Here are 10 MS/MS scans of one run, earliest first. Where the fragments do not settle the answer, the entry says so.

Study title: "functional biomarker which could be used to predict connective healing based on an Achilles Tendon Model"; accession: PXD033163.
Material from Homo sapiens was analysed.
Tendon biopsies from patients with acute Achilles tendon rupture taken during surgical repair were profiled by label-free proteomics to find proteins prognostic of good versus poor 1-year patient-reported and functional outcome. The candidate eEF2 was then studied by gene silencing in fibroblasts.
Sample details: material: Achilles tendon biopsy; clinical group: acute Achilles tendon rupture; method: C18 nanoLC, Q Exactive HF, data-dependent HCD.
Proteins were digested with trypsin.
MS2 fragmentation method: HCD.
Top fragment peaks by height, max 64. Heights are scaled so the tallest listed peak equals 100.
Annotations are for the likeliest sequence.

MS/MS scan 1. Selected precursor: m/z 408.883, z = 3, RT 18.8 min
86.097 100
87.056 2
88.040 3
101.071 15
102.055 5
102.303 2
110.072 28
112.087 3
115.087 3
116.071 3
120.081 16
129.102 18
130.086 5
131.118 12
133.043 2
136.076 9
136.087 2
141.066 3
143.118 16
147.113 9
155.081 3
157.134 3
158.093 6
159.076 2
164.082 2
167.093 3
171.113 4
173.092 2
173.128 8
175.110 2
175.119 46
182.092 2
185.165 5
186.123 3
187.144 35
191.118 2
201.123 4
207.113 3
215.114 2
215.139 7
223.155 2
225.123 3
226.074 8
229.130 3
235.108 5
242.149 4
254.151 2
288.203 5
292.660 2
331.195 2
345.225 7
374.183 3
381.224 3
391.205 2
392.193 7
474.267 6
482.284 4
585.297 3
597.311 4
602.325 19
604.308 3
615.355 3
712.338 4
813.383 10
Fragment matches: 175.119 is y1 +R | 288.203 is y2 +I | 482.284 is y3 +H[Carbamidomethyl] | 597.311 is y4 +D | 712.338 is y5 +D | 813.383 is y6 +T | 242.149 is b2 +LQ | 158.093 is y1-NH3 | 225.123 is b2-NH3 | 143.118 is int AV-CO | 171.113 is int AV | 173.128 is int VT-CO | 201.123 is int VT | 86.097 is imm. L/I | 88.040 is imm. D | 101.071 is imm. Q | 110.072 is imm. H | 112.087 is imm. R-NH3
Peptide call: LQAVTDDH[Carbamidomethyl]IR, probability 70%; other, probability 30%
Measured neutral mass: 1223.627 Da

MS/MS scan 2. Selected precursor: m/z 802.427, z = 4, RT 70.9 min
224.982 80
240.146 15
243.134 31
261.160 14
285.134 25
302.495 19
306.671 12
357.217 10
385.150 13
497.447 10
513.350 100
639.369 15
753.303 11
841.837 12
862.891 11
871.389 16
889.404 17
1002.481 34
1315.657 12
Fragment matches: 513.350 is y4 | 639.369 is y11 2+ | 889.404 is b9 | 1002.481 is b10 +L | 1315.657 is b13 +LEA | 871.389 is b9-H2O | 243.134 is int LE
Peptide call: [Carbamidomethyl]-KDGNASGTTLLEALDC[Carbamidomethyl]ILPPTRPTDKPLR, probability 20%; K[Carbamidomethyl]DGNASGTTLLEALDC[Carbamidomethyl]ILPPTRPTDKPLR, probability 5%; other, probability 75%
Measured neutral mass: 3205.679 Da

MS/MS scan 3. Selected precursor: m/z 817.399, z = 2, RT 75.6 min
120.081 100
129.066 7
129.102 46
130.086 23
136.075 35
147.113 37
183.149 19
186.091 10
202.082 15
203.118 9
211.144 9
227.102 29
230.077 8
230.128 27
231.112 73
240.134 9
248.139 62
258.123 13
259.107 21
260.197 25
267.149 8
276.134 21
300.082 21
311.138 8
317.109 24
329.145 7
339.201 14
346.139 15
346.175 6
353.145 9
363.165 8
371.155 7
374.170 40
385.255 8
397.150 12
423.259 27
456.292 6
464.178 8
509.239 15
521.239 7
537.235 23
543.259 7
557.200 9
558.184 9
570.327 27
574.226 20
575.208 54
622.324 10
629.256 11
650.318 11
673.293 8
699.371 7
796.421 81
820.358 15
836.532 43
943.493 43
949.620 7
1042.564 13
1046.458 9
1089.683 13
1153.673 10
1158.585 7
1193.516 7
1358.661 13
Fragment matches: 147.113 is y1 +K | 260.197 is y2 +L | 423.259 is y3 +Y | 570.327 is y4 +F | 699.371 is y5 +E | 796.421 is y6 +P | 943.493 is y7 +F | 1042.564 is y8 +V | 1358.661 is y11 +SND | 276.134 is b2 +QF | 363.165 is b3 +S | 129.102 is y1-H2O | 130.086 is y1-NH3 | 258.123 is b2-H2O | 259.107 is b2-NH3 | 346.139 is b3-NH3 | 574.226 is b5-H2O | 575.208 is b5-NH3 | 673.293 is b6-H2O | 820.358 is b7-H2O | 1046.458 is b9-H2O | 1193.516 is b10-H2O | 248.139 is a2 | 202.082 is int SN | 227.102 is int PE | 230.077 is int ND | 311.138 is int FY | 317.109 is int SND | 329.145 is int NDV | 374.170 is int FPE | 464.178 is int FSND | 521.239 is int FPEF | 537.235 is int PEFY | 650.318 is int PEFYL | 120.081 is imm. F | 136.075 is imm. Y
Peptide call: QFSNDVFPEFYLK, probability 99%
Formula: C79H108N16O22 | Matched intensity: 70% | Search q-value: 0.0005 | Measured neutral mass: 1632.783 Da

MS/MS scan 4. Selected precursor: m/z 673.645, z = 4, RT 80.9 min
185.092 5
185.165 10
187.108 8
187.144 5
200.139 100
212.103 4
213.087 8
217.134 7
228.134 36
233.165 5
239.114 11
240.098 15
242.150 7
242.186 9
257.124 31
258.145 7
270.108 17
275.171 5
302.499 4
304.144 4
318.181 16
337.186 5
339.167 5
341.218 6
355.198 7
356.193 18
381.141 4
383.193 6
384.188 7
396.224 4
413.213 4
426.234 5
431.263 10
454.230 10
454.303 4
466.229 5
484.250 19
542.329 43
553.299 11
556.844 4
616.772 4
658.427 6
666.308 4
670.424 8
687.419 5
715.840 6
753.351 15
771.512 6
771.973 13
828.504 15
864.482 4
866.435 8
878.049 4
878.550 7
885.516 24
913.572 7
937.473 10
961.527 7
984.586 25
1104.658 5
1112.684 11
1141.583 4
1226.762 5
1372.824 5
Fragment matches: 275.171 is y2 +QK | 542.329 is y5 +PGL | 670.424 is y6 +K | 885.516 is y9 +GSA | 984.586 is y10 +V | 1112.684 is y11 +K | 556.844 is y11 2+ | 1372.824 is y13 +FL | 771.973 is y15 2+ +GI | 878.049 is y17 2+ +VL | 913.572 is y18 2+ +A | 1104.658 is y22 2+ | 228.134 is b2 +[Carbamidomethyl]-AV | 356.193 is b3 +Q | 484.250 is b4 +Q | 753.351 is b7 +PDG | 866.435 is b8 +L | 937.473 is b9 +A | 258.145 is y2-NH3 | 339.167 is b3-NH3 | 200.139 is a2 | 185.092 is int PD-CO | 213.087 is int PD | 242.150 is int LQ | 242.186 is int LK | 257.124 is int QQ | 270.108 is int PDG | 318.181 is int GIF | 341.218 is int GLAV | 383.193 is int PDGL | 396.224 is int PGLQ | 431.263 is int LGIF | 454.230 is int PDGLA | 553.299 is int PDGLAV | 878.550 is y17 2+ isotope
Peptide call: [Carbamidomethyl]-AVQQPDGLAVLGIFLKVGSAKPGLQK, probability 70%; other, probability 30%
Measured neutral mass: 2690.551 Da

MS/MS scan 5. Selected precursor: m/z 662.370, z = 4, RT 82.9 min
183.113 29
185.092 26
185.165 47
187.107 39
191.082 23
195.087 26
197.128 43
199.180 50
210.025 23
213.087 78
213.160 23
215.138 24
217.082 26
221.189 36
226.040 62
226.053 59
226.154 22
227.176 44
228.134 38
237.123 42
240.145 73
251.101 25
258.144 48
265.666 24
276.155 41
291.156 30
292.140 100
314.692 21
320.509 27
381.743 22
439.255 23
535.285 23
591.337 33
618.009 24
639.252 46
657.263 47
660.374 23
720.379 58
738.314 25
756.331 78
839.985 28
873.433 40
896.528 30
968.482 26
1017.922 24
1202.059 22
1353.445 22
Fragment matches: 276.155 is y2 +EK | 591.337 is y5 +TTL | 720.379 is y6 +E | 839.985 is y14 2+ | 896.528 is y15 2+ +L | 292.140 is b2 +H[Carbamidomethyl]P | 657.263 is b5 +DYS | 756.331 is b6 +V | 968.482 is b8 +VL | 258.144 is y2-H2O | 639.252 is b5-H2O | 738.314 is b6-H2O
Peptide call: H[Carbamidomethyl]PDYSVVLLLRLAKTYETTLEK, probability 25%; [Carbamidomethyl]-HPDYSVVLLLRLAKTYETTLEK, probability 10%; other, probability 65%
Measured neutral mass: 2645.451 Da

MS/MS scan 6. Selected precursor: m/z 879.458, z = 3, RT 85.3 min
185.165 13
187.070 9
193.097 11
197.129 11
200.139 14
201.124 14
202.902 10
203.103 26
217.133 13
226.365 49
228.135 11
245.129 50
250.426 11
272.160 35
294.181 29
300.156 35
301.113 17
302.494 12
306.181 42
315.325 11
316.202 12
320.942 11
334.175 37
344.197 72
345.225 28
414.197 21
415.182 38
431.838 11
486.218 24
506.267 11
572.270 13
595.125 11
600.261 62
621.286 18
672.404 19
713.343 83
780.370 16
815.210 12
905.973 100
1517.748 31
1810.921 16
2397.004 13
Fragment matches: 345.225 is y3 +AVR | 672.404 is y6 +LVD | 1517.748 is y13 | 1810.921 is y16 +PPV | 905.973 is y16 2+ | 300.156 is b2 +[Carbamidomethyl]-IE | 415.182 is b3 +D | 486.218 is b4 +A | 600.261 is b5 +N | 713.343 is b6 +L | 272.160 is a2 | 572.270 is a5 | 187.070 is int DA | 197.129 is int PV | 200.139 is int NL-CO | 228.135 is int NL | 294.181 is int PPV | 301.113 is int DAN | 414.197 is int DANL | 621.286 is int PPVPDD
Peptide call: [Carbamidomethyl]-IEDANLIPPVPDDKFQDLVDAVR, probability 40%; other, probability 60%
Measured neutral mass: 2635.352 Da

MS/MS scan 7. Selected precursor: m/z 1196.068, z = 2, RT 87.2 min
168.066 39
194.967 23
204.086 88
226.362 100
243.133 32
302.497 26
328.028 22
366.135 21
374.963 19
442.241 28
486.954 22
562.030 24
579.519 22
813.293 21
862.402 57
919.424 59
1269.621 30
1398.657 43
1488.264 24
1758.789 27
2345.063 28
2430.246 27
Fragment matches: 442.241 is b3 +[Carbamidomethyl]-RLD | 862.402 is b6 +YQE | 919.424 is b7 +G | 1269.621 is b11 | 1398.657 is b12 +E | 1758.789 is b15 +ISC[Carbamidomethyl] | 243.133 is y2-H2O
Peptide call: [Carbamidomethyl]-RLDYQEGPPGVEISC[Carbamidomethyl]WSVEL, probability 35%; other, probability 65%
Measured neutral mass: 2390.121 Da

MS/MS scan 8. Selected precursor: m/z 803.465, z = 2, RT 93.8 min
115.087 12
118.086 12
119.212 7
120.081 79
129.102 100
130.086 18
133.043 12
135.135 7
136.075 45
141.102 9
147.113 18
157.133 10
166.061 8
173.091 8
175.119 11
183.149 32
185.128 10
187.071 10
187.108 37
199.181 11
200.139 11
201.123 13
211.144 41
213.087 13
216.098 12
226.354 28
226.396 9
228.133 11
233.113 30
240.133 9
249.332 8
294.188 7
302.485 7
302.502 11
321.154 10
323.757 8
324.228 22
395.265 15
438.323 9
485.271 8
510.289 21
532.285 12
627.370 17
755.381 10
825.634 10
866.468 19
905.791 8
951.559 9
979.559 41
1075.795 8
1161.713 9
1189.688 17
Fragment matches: 118.086 is y1 +V | 233.113 is y2 +D | 627.370 is y6 | 485.271 is b5 | 866.468 is b9 | 979.559 is b10 +I | 1189.688 is b12 +PL | 240.133 is b2-H2O | 951.559 is a10
Peptide call: KEGGLGPLNIPLLADV, probability 90%
Formula: C73H124N18O22 | Matched intensity: 18% | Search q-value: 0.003 | Measured neutral mass: 1604.915 Da

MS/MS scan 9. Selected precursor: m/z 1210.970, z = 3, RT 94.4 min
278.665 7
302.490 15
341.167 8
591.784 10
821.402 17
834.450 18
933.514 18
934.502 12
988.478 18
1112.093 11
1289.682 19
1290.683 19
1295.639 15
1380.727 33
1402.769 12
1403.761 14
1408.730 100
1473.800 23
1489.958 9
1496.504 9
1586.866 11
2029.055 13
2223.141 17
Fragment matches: 834.450 is y7 | 933.514 is y8 +V | 1289.682 is y11 +NEL | 1402.769 is y12 +L | 1473.800 is y13 +A | 1586.866 is y14 +L | 2029.055 is y18 | 2223.141 is y20 +PP | 1112.093 is y20 2+ | 988.478 is b9 | 591.784 is b10 2+ +H[Carbamidomethyl] | 1295.639 is b11 +L | 1408.730 is b12 +L | 1380.727 is a12 | 1290.683 is y11 isotope | 1403.761 is y12 isotope
Peptide call: SGNTFRPEVH[Carbamidomethyl]LLPPPSEELALNELVTLTC[Carbamidomethyl]LAR, probability 35%; other, probability 65%
Measured neutral mass: 3629.888 Da

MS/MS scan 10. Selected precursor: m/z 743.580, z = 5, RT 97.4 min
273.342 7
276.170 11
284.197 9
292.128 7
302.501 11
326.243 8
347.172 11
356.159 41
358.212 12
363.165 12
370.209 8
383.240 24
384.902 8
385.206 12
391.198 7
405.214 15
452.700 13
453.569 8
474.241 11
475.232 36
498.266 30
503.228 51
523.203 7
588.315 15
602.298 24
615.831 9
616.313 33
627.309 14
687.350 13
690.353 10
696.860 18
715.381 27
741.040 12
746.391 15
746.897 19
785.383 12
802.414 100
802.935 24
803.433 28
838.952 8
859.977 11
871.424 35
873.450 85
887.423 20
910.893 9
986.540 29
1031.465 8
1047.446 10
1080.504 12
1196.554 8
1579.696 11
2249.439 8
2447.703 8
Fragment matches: 383.240 is y3 +HVK | 498.266 is y4 +D | 627.309 is y5 +E | 887.423 is y7 +P[Oxidation]F | 1047.446 is y8 +C[Carbamidomethyl] | 276.170 is b2 +FK | 391.198 is b3 +D | 1080.504 is b9 | 696.860 is b12 2+ +KAL | 746.391 is b13 2+ +V | 802.935 is b14 2+ +L | 284.197 is int ALV | 326.243 is int LVL | 347.172 is int FAQ | 363.165 is int AQY | 370.209 is int LQQ | 405.214 is int QYL | 746.897 is b13 2+ isotope | 803.433 is b14 2+ isotope
Peptide call: FKDLGEENFKALVLIAFAQYLQQC[Carbamidomethyl]P[Oxidation]FEDHVK, probability 30%; other, probability 70%
Measured neutral mass: 3712.864 Da